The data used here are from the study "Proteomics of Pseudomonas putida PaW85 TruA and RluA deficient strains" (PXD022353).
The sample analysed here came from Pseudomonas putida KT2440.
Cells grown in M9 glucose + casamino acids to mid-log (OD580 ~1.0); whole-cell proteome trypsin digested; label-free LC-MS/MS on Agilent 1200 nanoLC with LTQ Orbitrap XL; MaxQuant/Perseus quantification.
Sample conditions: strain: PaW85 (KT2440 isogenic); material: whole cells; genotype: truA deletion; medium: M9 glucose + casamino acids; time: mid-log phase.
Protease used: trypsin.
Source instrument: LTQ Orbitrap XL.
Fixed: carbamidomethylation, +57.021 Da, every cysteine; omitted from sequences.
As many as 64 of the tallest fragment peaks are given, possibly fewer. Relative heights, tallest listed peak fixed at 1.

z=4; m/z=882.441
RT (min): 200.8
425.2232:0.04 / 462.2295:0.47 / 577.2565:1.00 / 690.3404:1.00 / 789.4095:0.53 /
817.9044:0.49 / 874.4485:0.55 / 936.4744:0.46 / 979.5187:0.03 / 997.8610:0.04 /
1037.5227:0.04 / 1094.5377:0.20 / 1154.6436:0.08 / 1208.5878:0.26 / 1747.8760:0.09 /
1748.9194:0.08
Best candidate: AIKDIKEQEVYMGEIPLMTENGTFVIN[+0.9840]GTER
Chance of being right: 0.90
Calculated mass: 3525.7371 Da
Matched intensity: 97%
Bond coverage: 12 of 30
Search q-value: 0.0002
Observed mass: 3525.735 Da
Order not shown by the fragments: A1-V10, Y11-E14, P16-L17, M18-E20, G28-R31
Labelled peaks: 462.2295 [y4] | 577.2565 [y5] | 690.3404 [y6] | 789.4095 [y7] | 817.9044 [b14^2] | 874.4485 [b15^2] | 936.4744 [y8] | 979.5187 [b17^2] | 1037.5227 [y9] | 1094.5377 [y10] | 1154.6436 [b10] | 1208.5878 [y11] | 1747.8760 [b15]